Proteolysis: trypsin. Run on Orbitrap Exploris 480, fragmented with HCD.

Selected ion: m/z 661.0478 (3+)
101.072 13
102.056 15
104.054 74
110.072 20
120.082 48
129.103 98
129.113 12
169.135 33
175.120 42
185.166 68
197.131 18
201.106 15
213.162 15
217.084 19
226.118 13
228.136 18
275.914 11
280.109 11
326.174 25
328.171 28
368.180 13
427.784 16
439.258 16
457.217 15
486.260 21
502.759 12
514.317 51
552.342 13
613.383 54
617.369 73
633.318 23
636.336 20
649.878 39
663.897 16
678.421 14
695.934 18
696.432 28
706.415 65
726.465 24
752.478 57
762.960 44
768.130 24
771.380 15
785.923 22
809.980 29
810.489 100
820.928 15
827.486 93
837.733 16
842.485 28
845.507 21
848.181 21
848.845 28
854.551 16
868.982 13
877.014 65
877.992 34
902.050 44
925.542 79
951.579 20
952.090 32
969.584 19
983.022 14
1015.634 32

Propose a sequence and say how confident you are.
- MPVELLSELDKLVGPGKR | 99%

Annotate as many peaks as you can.
  175.120 y1
  514.317 y5
  613.383 y6
  726.465 y7
  854.551 y8
  427.784 y8^2
  969.584 y9
  649.878 y12^2
  706.415 y13^2
  762.960 y14^2
  827.486 y15^2
  877.014 y16^2
  925.542 y17^2
  617.369 y17^3
  328.171 b3
  457.217 b4
  951.579 y9-18
  201.106 a2
  326.174 int. PVE
  439.258 int. PVEL
  486.260 int. ELDK
  552.342 int. PVELL
  102.056 Imm-E
  104.054 Imm-M
  129.113 Imm-R